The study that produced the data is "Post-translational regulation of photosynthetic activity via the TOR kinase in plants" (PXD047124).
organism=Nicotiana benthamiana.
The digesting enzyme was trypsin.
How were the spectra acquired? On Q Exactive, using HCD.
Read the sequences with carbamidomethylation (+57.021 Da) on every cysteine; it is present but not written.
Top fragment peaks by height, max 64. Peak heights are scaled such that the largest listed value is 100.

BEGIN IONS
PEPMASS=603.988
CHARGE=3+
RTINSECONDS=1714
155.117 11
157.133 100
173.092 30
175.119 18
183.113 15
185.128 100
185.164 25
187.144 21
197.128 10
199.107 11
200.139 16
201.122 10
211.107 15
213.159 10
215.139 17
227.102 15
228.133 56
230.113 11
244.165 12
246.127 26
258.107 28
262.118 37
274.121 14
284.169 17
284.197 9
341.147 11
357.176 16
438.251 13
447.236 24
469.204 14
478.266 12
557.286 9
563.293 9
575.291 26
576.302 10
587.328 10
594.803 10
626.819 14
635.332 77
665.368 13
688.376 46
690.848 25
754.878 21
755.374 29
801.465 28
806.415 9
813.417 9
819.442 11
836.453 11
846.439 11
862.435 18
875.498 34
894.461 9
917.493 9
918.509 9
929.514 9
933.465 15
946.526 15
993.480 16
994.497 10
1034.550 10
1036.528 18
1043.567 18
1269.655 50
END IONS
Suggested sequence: ALVQEPENQLLQYHK (prob. 0.99)
Elemental formula: C81H128N22O25
Calculated mass: 1808.9421 Da
Matched intensity: 61%
Bond coverage: 10 of 14
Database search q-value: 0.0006
Measured neutral mass: 1808.942 Da
Cleavage: one end was not made by the enzyme
Order not fixed by the main ion series: A1-L2, Q4-E5, P6-E7, H14-K15
Ions assigned: 157.133 a2; 185.128 b2; 185.164 internal LV-28; 199.107 internal EP-28; 200.139 internal VQ-28; 213.159 internal LV; 227.102 internal EP; 228.133 internal VQ; 230.113 internal QE-28; 258.107 internal QE; 284.169 y2; 284.197 b3; 341.147 internal PEN; 357.176 internal VQE; 447.236 y3; 469.204 internal PENQ; 557.286 y4-18; 575.291 y4; 626.819 y10-17^2; 635.332 y10^2; 688.376 y5; 690.848 y11-18^2; 754.878 y12-18^2; 755.374 y12-17^2; 801.465 y6; 813.417 y13^2; 929.514 y7; 1043.567 y8; 1269.655 y10